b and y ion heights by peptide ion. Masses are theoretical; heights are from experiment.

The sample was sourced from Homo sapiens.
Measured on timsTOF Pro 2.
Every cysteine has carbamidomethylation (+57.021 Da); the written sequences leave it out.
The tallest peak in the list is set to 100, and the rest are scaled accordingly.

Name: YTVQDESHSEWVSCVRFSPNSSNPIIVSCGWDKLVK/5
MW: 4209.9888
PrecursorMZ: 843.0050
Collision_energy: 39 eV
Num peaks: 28
265.118 47 b2
487.360 25 y4
492.245 35 b4
503.263 59 y8^2+
546.779 55 y9^2+
588.744 40 b10^2+
596.313 61 y10^2+
602.387 28 y5
607.272 45 b5
652.855 69 y11^2+
681.784 30 b11^2+
736.315 42 b6
757.924 100 y13^2+
774.834 40 b13^2+
814.945 36 y14^2+
823.347 19 b7
845.488 32 y7
960.406 39 b8
1005.519 28 y8
1092.551 37 y9
1124.575 5 y20^2+
1191.619 48 y10
1205.032 44 b20^2+
1304.703 7 y11
1349.085 54 b23^2+
1362.560 19 b11
1461.628 22 b12
1514.840 8 y13

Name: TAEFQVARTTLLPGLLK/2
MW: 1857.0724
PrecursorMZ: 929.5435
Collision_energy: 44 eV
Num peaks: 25
260.197 34 y2
302.135 42 b3
373.281 17 y3
430.302 32 y4
449.203 7 b4
527.355 100 y5
577.262 37 b5
640.439 28 y6
676.330 16 b6
747.367 29 b7
753.523 19 y7
903.468 22 b8
955.619 7 y9
1004.516 28 b9
1105.564 16 b10
1111.720 21 y10
1182.757 16 y11
1218.648 16 b11
1281.825 7 y12
1331.732 29 b12
1409.884 16 y13
1428.785 11 b13
1485.806 26 b14
1556.952 16 y14
1598.890 21 b15

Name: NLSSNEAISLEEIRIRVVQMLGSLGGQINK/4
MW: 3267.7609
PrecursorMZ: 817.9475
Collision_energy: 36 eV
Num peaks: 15
315.166 68 b3
374.240 58 y3
516.241 60 b5
559.320 59 y5
616.341 53 y6
645.284 60 b6
716.321 81 b7
722.403 49 y14^2+
816.457 47 y8
873.479 50 y9
916.437 75 b9
986.563 74 y10
1117.603 100 y11
1270.679 50 b23^2+
1355.731 7 b25^2+

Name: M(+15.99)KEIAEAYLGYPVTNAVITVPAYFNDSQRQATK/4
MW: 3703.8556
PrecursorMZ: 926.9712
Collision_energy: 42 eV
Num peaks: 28
395.194 12 b7^2+
518.264 21 b4
533.268 58 b9^2+
561.779 70 b10^2+
603.357 60 y5
679.328 27 y11^2+
718.344 61 b6
741.371 37 b13^2+
763.373 54 y13^2+
789.381 34 b7
863.431 100 y15^2+
884.435 14 b16^2+
919.973 80 y16^2+
952.444 37 b8
969.508 68 y17^2+
1005.026 48 y18^2+
1062.048 37 y19^2+
1065.529 23 b9
1112.572 54 y20^2+
1122.550 42 b10
1139.095 54 b21^2+
1162.106 16 y21^2+
1210.632 35 y22^2+
1285.613 29 b11
1320.674 26 y24^2+
1357.650 23 y11
1428.687 41 y12
1525.739 6 y13

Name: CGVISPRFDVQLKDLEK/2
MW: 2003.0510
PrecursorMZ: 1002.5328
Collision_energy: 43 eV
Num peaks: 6
317.128 100 b3
389.239 58 y3
504.266 64 y4
770.398 82 b7
972.572 58 y8
1574.854 41 y13

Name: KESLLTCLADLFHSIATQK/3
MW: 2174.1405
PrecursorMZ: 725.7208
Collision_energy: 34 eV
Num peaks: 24
376.219 61 y3
392.719 95 y7^2+
458.261 67 b4
466.253 31 y8^2+
522.795 96 y9^2+
560.340 76 y5
566.289 94 b10^2+
571.345 20 b5
580.309 37 y10^2+
615.828 85 y11^2+
647.372 66 y6
672.393 56 b6
696.366 59 b12^2+
764.895 100 b13^2+
784.431 52 y7
808.411 42 b14^2+
864.953 78 b15^2+
931.500 33 y8
945.507 58 b8
950.995 56 b17^2+
959.509 71 y17^2+
1015.025 56 b18^2+
1024.030 57 y18^2+
1044.584 59 y9